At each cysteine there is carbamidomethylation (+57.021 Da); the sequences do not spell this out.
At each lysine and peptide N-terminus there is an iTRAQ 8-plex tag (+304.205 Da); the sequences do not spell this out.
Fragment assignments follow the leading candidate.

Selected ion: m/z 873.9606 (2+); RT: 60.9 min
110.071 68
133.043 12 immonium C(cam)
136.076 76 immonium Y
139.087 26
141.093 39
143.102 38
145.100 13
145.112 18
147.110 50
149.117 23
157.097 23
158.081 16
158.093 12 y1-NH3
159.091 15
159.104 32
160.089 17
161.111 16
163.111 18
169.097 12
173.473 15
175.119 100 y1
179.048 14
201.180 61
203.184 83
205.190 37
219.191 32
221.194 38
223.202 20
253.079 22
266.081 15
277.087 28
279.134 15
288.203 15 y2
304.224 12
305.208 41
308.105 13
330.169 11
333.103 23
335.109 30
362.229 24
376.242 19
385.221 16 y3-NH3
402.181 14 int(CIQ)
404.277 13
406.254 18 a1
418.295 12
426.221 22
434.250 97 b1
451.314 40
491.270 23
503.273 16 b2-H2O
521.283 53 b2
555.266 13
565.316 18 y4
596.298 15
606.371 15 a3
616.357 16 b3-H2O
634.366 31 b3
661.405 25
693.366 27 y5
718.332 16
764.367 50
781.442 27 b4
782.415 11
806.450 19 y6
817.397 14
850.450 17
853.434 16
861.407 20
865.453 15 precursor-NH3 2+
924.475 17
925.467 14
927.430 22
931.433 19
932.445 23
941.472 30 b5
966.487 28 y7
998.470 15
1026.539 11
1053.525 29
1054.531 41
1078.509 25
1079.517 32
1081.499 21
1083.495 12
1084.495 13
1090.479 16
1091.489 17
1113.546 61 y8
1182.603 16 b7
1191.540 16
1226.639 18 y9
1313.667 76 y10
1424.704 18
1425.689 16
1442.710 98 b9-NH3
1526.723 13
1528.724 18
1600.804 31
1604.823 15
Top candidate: ESIFCIQYNIR
Probability correct: 99%
Modified residues: only the fixed ones
Elemental formula: C71[13C]7H123N20[15N]O22S
Theoretical neutral mass: 1745.9077 Da
Bonds covered: 9 of 10
Neutral mass: 1745.907 Da
Residues the ladder does not order: Y8-N9

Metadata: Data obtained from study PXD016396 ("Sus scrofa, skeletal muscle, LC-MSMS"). Species sampled: Sus scrofa domesticus. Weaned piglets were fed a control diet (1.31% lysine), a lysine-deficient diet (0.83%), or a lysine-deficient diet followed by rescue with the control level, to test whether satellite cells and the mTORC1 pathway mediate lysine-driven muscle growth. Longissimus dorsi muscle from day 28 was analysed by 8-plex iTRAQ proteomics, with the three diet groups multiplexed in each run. Conditions of this sample: run type: fraction series; strain: Duroc x Landrace x Large White crossbred; material: longissimus dorsi skeletal muscle; multiplexed diets: control (1.31% lysine), lysine deficiency (0.83% lysine), lysine rescue, pooled reference; fraction: 10. Proteolysis: trypsin. Precursors were fragmented using HCD; instrument: Orbitrap Fusion.